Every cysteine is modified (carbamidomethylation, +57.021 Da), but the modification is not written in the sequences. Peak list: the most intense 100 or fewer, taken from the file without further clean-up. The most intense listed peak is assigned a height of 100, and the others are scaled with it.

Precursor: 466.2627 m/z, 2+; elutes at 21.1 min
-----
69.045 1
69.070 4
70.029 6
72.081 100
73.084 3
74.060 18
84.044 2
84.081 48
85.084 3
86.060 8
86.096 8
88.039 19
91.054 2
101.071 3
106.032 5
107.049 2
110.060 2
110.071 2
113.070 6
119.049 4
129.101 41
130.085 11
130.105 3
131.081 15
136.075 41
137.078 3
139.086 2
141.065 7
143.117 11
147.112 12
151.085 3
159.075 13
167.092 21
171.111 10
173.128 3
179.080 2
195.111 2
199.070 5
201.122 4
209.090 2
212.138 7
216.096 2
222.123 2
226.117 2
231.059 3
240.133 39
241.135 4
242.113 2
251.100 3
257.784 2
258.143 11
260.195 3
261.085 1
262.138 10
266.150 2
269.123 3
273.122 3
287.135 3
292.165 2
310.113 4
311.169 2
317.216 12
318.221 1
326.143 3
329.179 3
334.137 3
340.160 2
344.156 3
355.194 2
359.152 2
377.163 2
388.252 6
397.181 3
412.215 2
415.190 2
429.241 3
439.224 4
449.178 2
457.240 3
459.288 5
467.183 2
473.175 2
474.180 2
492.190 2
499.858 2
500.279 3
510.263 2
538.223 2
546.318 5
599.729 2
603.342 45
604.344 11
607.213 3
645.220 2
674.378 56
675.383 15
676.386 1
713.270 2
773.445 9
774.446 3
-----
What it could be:
1) GTVAGSAAGLK, near certain
Formula: C39H70N12O14 | Intensity explained: 69% | From protein: Multifunctional protein CAD (CAD, P27708) | Precursor neutral mass: 930.511 Da | Stretches of unproven order: G1-T2
Fragment annotation:
  72.081 imm. V
  73.084 imm. V isotope
  74.060 imm. T
  84.081 imm. K-NH3
  85.084 imm. K-NH3 isotope
  86.096 imm. L/I
  129.101 y1-H2O
  130.085 y1-NH3
  130.105 y1-H2O isotope
  131.081 a2
  141.065 b2-H2O
  143.117 int. VA-CO
  147.112 y1
  159.075 b2
  171.111 int. VA
  173.128 int. TV-CO
  201.122 int. TV
  216.096 int. AGS
  240.133 b3-H2O
  241.135 b3-H2O isotope
  258.143 b3
  260.195 y2
  287.135 int. AGSA
  311.169 b4-H2O
  317.216 y3
  318.221 y3 isotope
  329.179 b4
  388.252 y4
  429.241 y10-NH3 2+
  459.288 y5
  546.318 y6
  603.342 y7
  604.344 y7 isotope
  674.378 y8
  675.383 y8 isotope
  676.386 y8 2nd isotope
  773.445 y9
  774.446 y9 isotope

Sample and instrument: The sample derives from Homo sapiens. Sample conditions: strain: HepG2; material: cell lysate; genotype: stable expression of FLAG-tagged CAD; treatment: pull-down with bait FLAG-CAD; extract: anti-FLAG M2 affinity purification, on-bead tryptic digest. Protease used: trypsin. The instrument in this experiment was Q Exactive; ions were fragmented by HCD.